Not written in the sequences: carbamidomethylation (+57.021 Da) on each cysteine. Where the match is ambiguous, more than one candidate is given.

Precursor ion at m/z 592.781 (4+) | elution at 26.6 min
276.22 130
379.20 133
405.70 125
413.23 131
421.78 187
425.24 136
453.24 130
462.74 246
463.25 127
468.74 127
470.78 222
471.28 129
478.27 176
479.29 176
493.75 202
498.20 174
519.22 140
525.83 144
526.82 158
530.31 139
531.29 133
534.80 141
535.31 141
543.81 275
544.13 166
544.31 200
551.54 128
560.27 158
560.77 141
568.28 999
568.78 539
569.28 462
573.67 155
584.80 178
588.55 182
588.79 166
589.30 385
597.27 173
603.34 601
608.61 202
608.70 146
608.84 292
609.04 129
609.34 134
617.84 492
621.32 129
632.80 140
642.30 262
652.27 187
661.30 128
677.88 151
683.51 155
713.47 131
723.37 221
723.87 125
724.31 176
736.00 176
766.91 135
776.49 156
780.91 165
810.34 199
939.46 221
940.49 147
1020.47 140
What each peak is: 652.27 = y5; 810.34 = y7 +SA; 568.28 = y10(2+) +PDL; 713.47 = b6; 421.78 = b7(2+) +E; 479.29 = b8(2+) +D; 498.20 = y4-NH3; 1020.47 = y9-H2O; 723.37 = y6 or b12(2+); 588.55 = precursor-H2O(4+)
Suggested sequence: KLRFPAEDEFPDLSAHNNHM
Probability: 0.99
Formula: C104H154N30O32S
Share of listed intensity explained: 20%
Backbone bonds with an ion: 6 of 19
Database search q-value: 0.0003
Protein match: Creatine kinase B-type (CKB, P12277)
Protein positions: 11-30
Species: Homo sapiens
Peptide ends: one end was not made by the enzyme

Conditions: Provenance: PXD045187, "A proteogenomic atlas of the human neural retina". Organism of origin: Homo sapiens. Conditions of this sample: material: neural retina; clinical group: healthy (no visual impairment). The protease here was chymotrypsin. Mass spectrometer: timsTOF Pro 2. Fragment tolerance: 0.5 m/z.